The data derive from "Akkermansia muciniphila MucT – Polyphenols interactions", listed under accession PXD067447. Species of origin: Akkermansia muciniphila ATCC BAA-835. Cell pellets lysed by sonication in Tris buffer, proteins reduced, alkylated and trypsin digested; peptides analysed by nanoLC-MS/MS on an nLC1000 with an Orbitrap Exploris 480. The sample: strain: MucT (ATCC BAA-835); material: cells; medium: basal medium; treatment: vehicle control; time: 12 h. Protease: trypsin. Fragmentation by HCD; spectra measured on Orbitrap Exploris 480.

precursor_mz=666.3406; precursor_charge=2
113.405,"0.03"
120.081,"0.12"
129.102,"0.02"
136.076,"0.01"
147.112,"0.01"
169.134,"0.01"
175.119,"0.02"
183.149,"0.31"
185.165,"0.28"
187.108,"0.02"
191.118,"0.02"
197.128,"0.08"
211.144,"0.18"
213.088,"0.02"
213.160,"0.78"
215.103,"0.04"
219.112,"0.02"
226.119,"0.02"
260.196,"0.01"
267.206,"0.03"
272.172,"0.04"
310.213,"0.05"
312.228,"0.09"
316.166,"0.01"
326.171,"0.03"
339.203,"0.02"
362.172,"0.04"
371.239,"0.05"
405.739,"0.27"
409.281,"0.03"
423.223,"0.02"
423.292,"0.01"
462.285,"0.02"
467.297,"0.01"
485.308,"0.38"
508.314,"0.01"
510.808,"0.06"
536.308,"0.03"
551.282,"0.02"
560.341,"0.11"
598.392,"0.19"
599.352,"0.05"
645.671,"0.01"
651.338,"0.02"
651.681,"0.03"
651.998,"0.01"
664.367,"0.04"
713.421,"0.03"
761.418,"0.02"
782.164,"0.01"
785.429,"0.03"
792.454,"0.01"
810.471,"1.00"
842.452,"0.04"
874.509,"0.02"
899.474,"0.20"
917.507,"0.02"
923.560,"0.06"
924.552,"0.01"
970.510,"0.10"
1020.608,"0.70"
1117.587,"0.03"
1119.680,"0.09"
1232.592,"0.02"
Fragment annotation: y1 (175.119), y2 (272.172), y3 (371.239), y5 (599.352), y6 (785.429), y7 (842.452), y8 (899.474), y9 (970.510), y10 (1117.587), b2 (215.103), b3 (362.172), a2 (187.108), imm F (120.081)
Possible sequences:
1) VDFAGGWLDVPR | good
Formula: C62H90N16O17; Explained intensity: 13%; Backbone bonds with an ion: 9 of 11; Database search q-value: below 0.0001; From protein: Cytidyltransferase-related domain protein (Amuc_1591, B2ULM4); Position in protein: 148-159; Taxon: Akkermansia muciniphila; Observed mass: 1330.667 Da; Residues the ladder does not order: V1-D2, L8-D9
Probable co-eluting peptide: IVVPIPDIPQLK, charge 2, m/z 666.42; its peaks: y1 (147.112), b2 (213.160), y2 (260.196), b3 (312.228), b4 (409.281), y4 (485.308), y5 (598.392), y6 (713.421), y7 (810.471), y8 (923.560), y9 (1020.608), y10 (1119.680)